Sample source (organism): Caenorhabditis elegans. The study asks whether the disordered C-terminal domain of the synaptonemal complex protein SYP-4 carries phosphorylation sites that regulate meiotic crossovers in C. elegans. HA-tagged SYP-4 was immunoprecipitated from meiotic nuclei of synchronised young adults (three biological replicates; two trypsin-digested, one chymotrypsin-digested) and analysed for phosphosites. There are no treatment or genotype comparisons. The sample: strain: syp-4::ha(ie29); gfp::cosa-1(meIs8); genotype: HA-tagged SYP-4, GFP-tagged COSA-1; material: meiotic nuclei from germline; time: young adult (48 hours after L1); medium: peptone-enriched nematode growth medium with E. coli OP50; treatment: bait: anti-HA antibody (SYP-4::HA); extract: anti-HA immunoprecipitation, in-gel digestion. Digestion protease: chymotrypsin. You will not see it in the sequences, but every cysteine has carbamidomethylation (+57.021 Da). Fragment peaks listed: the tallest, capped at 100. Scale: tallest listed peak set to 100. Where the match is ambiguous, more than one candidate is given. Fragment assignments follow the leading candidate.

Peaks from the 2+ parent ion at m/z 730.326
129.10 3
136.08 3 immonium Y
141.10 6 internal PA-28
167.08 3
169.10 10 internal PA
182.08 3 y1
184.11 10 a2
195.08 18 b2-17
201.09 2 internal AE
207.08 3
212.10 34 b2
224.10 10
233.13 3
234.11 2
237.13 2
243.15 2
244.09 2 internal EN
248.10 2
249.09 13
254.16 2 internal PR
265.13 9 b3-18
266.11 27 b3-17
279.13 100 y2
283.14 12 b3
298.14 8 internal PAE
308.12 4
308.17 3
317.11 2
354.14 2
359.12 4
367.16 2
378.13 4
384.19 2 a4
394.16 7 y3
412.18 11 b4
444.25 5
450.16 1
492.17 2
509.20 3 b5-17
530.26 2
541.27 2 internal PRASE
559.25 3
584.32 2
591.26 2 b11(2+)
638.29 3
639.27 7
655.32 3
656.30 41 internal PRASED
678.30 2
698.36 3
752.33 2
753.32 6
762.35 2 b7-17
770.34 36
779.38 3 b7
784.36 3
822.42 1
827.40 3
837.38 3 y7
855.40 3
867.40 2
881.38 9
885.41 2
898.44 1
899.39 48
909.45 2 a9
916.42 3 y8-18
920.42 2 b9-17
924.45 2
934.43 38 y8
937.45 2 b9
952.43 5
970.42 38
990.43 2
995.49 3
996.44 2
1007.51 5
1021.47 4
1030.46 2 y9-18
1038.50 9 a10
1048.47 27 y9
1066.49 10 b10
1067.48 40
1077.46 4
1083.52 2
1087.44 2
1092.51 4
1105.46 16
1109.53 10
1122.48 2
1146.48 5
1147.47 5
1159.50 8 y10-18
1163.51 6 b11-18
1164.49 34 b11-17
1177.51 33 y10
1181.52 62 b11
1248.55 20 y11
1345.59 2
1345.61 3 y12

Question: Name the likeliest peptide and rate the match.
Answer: NPAENPRASEDPY (prob. 0.99)

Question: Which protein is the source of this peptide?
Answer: U1 small nuclear ribonucleoprotein 70 kDa (rnp-7, Q09584), residues 91 to 103.

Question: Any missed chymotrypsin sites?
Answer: No missed sites.

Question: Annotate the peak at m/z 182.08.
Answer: It is y1 at m/z 182.08: the last residue (Y), charge 1+.